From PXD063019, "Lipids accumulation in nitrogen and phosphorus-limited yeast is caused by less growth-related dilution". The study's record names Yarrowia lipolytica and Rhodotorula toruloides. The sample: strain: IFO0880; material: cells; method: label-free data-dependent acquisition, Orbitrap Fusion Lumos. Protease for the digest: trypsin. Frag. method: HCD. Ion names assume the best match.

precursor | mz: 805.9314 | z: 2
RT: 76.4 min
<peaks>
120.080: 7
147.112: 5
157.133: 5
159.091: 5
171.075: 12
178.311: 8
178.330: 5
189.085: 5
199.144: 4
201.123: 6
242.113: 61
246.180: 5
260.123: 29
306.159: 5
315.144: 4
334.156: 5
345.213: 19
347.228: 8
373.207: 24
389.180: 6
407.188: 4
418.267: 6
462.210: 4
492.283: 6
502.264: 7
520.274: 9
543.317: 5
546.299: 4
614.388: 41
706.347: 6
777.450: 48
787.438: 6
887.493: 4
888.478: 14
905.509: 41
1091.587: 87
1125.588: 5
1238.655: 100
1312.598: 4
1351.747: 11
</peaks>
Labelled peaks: immonium F = 120.080, y1 = 147.112, immonium W = 159.091, b2-H2O = 171.075, b2 = 189.085, int TV = 201.123, b3-H2O = 242.113, y2 = 246.180, b3 = 260.123, int FW-CO = 306.159, int WQ = 315.144, int FW = 334.156, a4 = 345.213, y3 = 347.228, b4 = 373.207, int QYP = 389.180, y4 = 418.267, int FWQ = 462.210, a5 = 492.283, b5-H2O = 502.264, b5 = 520.274, y9²⁺ = 546.299, y6 = 614.388, b6 = 706.347, y7 = 777.450, y8-H2O = 887.493, y8-NH3 = 888.478, y8 = 905.509, y9 = 1091.587, y10 = 1238.655, y11 = 1351.747
Suggested sequence: STAIFWQYPVATVK [very high, 99%]
Modified residues: none
Molecular formula: C78H115N17O20
Matched intensity: 93%
Observed mass: 1609.848 Da